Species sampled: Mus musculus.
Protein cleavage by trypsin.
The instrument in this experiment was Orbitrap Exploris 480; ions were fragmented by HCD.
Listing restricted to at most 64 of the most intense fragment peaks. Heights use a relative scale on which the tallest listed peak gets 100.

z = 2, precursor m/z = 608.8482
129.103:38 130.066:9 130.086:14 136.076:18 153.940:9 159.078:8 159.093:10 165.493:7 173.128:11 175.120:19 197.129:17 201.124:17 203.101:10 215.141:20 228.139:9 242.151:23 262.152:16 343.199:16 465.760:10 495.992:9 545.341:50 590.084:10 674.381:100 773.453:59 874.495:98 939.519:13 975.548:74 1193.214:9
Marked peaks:
  175.120 y1 +R
  262.152 y2 +S
  545.341 y5 +GLI
  674.381 y6 +E
  773.453 y7 +V
  874.495 y8 +T
  975.548 y9 +T
  242.151 b3 +GAL
  343.199 b4 +T
  173.128 internal-TV-28
  197.129 internal-LT-18
  201.124 internal-TV
  203.101 internal-TT
  215.141 internal-LT
Best candidate: GALTTVEGLISR
Confidence: 99%
Mods: none | Chemical formula: C52H93N15O18 | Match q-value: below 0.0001 | Protein match: Zinc finger protein ZPR1 (Zpr1, Q62384) | Taxon: Mus musculus | Order taken from the database: G1-L3, G8-I10